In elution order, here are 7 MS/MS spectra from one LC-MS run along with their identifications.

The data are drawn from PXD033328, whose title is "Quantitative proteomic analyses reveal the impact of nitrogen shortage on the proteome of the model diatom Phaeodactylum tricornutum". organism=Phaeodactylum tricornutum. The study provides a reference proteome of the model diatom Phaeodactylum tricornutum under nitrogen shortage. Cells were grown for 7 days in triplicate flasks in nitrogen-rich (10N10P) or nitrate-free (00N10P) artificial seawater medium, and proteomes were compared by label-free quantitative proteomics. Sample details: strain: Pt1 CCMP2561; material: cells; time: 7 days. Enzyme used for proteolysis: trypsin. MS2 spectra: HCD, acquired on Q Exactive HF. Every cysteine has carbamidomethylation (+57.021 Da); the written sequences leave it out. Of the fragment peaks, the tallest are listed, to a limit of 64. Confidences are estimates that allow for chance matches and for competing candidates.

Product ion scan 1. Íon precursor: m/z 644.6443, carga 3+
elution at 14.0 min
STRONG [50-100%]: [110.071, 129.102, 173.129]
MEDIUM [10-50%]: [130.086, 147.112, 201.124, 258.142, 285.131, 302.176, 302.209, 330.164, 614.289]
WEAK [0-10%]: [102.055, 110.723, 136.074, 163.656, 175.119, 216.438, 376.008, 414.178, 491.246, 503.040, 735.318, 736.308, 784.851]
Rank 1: SLEFHPDKNKDEGASEK picked at isotope +1 [90%]
Protein: J domain-containing protein (PHATRDRAFT_18036, B7FRV0) | Taxon: Phaeodactylum tricornutum
Marked peaks: {"y1": 147.112, "y5": 491.246, "y7": 735.318, "b2": 201.124, "b3": 330.164, "b5": 614.289, "y1-H2O": 129.102, "y1-NH3": 130.086, "y2-H2O": 258.142, "a2": 173.129, "a3": 302.176, "internal-EFH": 414.178, "immonium E": 102.055, "immonium H": 110.071}

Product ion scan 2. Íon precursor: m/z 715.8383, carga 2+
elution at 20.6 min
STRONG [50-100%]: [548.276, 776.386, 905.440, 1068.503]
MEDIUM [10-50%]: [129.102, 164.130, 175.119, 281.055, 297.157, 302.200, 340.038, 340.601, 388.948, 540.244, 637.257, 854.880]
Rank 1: LTM(ox)YEEVSSQAR picked at isotope +1 [90%]
Protein: MHD domain-containing protein (PTTT1_LOCUS26029, A0A8J9S881) | Taxon: Phaeodactylum tricornutum
Marked peaks: {"y1": 175.119, "y5": 548.276, "y7": 776.386, "y8": 905.440, "y9": 1068.503}

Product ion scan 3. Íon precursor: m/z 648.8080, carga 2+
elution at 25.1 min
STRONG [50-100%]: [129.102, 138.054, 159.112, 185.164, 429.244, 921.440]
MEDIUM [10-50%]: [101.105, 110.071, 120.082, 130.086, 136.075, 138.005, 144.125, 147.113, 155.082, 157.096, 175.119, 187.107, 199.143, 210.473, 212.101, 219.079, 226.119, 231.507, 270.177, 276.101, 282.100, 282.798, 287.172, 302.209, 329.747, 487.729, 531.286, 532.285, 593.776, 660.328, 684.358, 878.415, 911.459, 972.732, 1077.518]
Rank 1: AM(ox)GVNFETSPAR picked at isotope +1 [99%]
Protein: Mechanosensitive ion channel MscS domain-containing protein (PHATRDRAFT_44310, B7FTN4) | Taxon: Phaeodactylum tricornutum
Marked peaks: {"y1": 175.119, "y5": 531.286, "y6": 660.328, "y8": 921.440, "b2": 219.079, "b3": 276.101, "b2-CH4SO": 155.082, "b3-CH4SO": 212.101, "immonium F": 120.082, "y5 M+1": 532.285}

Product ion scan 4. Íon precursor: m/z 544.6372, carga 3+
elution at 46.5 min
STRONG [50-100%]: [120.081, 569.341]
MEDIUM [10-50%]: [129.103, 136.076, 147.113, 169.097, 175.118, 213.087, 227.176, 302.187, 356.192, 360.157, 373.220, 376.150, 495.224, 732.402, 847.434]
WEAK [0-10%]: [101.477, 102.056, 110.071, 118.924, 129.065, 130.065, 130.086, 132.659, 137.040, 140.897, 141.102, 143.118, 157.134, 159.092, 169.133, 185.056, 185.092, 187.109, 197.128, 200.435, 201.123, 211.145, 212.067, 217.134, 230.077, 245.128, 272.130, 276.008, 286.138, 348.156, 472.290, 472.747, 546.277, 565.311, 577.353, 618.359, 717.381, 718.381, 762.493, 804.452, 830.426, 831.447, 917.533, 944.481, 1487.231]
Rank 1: LLSPKFPDYPVPTR picked at isotope +2 [90%]
Protein: NAD-dependent epimerase/dehydratase domain-containing protein (PTTT1_LOCUS32753, A0A8J9S9Z5) | Taxon: Phaeodactylum tricornutum
Marked peaks: {"y1": 175.118, "y3": 373.220, "y4": 472.290, "y5": 569.341, "y6": 732.402, "y7": 847.434, "y8": 944.481, "y8^2": 472.747, "y9^2": 546.277, "b2": 227.176, "y3-NH3": 356.192, "internal-PV-CO": 169.133, "internal-SP": 185.092, "internal-PV": 197.128, "internal-LS": 201.123, "internal-PD": 213.087, "internal-FP-CO": 217.134, "internal-FP": 245.128, "internal-FPD": 360.157, "internal-PDY": 376.150, "immonium F": 120.081, "immonium Y": 136.076}

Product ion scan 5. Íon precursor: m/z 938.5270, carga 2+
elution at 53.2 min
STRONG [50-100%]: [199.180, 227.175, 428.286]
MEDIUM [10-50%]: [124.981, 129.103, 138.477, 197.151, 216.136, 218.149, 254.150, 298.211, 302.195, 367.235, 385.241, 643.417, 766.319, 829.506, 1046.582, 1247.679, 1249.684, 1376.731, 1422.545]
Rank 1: LLASLETTTDSVSKPLAK picked at isotope +2 [99%]
Protein: MICOS complex subunit (PTTT1_LOCUS42908, A0A8J9X704) | Taxon: Phaeodactylum tricornutum
Marked peaks: {"y2": 218.149, "y4": 428.286, "y6": 643.417, "y8": 829.506, "y12": 1247.679, "y13": 1376.731, "b2": 227.175, "b3": 298.211, "b4": 385.241, "y1-H2O": 129.103, "b4-H2O": 367.235, "a2": 199.180, "internal-SK": 216.136}

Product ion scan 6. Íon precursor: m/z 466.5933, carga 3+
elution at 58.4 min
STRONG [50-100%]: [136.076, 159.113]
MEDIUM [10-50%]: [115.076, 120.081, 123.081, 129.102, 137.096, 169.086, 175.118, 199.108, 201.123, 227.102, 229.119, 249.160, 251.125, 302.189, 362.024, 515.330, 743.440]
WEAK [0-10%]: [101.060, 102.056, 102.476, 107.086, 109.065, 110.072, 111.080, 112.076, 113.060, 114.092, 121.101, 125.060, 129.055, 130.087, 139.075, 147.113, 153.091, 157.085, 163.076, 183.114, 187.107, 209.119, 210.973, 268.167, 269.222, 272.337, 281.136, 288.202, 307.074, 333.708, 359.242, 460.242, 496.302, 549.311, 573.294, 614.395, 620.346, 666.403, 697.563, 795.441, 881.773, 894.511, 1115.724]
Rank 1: YLPEVEGLHALR picked at isotope +1 [90%]
Protein: Uncharacterized protein (PHATRDRAFT_44332, B7FTR2) | Taxon: Phaeodactylum tricornutum
Marked peaks: {"y1": 175.118, "y2": 288.202, "y3": 359.242, "y4": 496.302, "y6": 666.403, "y6^2": 333.708, "y7": 795.441, "y8": 894.511, "a2": 249.160, "immonium E": 102.056, "immonium H": 110.072, "immonium Y": 136.076}

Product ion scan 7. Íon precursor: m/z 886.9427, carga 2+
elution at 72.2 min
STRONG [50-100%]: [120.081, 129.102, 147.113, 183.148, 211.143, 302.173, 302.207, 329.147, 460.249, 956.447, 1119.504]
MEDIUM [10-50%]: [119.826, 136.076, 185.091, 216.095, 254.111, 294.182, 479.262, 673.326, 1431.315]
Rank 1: IPSSGPIYSFNEANFK picked at isotope +2 [90%]
Protein: Fructose-1,6-bisphosphatase, cytosolic (FBPC1, B7FPX3) | Taxon: Phaeodactylum tricornutum
Marked peaks: {"y1": 147.113, "y2": 294.182, "y4": 479.262, "y8": 956.447, "y9": 1119.504, "b2": 211.143, "y1-H2O": 129.102, "a2": 183.148, "internal-PS": 185.091, "internal-PSSG": 329.147, "immonium F": 120.081, "immonium Y": 136.076}